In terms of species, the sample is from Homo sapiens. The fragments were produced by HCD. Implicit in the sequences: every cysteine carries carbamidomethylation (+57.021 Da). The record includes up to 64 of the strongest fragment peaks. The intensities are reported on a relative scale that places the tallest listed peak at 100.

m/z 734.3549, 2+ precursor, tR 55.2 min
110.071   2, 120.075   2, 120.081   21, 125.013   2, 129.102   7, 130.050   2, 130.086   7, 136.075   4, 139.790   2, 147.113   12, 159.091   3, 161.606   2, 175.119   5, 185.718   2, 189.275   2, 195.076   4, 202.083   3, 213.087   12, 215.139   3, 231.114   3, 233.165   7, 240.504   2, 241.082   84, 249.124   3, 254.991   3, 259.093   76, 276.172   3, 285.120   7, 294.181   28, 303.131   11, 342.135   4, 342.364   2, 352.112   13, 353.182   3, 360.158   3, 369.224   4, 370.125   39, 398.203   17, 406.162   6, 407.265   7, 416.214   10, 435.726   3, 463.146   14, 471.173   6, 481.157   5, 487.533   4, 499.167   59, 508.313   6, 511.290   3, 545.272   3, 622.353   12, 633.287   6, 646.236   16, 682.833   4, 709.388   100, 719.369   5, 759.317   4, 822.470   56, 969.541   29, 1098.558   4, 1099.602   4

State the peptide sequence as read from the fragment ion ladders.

The precursor m/z of 734.3549 at charge 2+ translates to a neutral mass of 1466.695 Da.

Here is the y series, read from the C-terminus and starting from water plus a proton (19.018):
y1 147.113: +128.095 = K
y2 294.181: +147.068 = F
y3 407.265: +113.084 = L/I
y4 508.313: +101.048 = T
y5 622.353: +114.040 = N
y6 709.388: +87.035 = S
y7 822.470: +113.082 = L/I
y8 969.541: +147.071 = F
Remainder from the last y ion to MH+: 498.16 = an open gap

b series, reading in from the N-terminus, initial value a proton (1.007):
b? 241.082: +240.075 = an open gap
b? 370.125: +129.043 = E
b? 499.167: +129.042 = E
b? 646.236: +147.069 = F
b? 759.317: +113.081 = L/I

These singly charged ions give only part of the sequence: <gap 240.075>EEFLSNTLFK. L = Leu or Ile.

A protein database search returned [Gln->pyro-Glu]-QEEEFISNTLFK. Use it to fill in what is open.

[Gln->pyro-Glu]-QE weighs 240.075, for the gap of 240.075.
The whole peptide comes to 1466.693 Da, against 1466.695 measured.

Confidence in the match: 99%
Explained peaks: {"709.388": "y6+", "241.082": "b2+", "259.093": "int EE", "499.167": "b4+", "822.470": "y7+", "370.125": "b3+", "969.541": "y8+", "294.181": "y2+", "120.081": "Imm-F", "646.236": "b5+", "352.112": "b3-H2O+", "622.353": "y5+", "147.113": "y1+", "213.087": "a2+", "303.131": "int SNT", "416.214": "int ISNT", "285.120": "int SNT-H2O", "130.086": "y1-NH3+", "129.102": "y1-H2O+", "407.265": "y3+", "406.162": "int EEF", "508.313": "y4+", "471.173": "a4+", "481.157": "b4-H2O+", "759.317": "b6+", "276.172": "y2-H2O+", "215.139": "int TL", "202.083": "int SN"}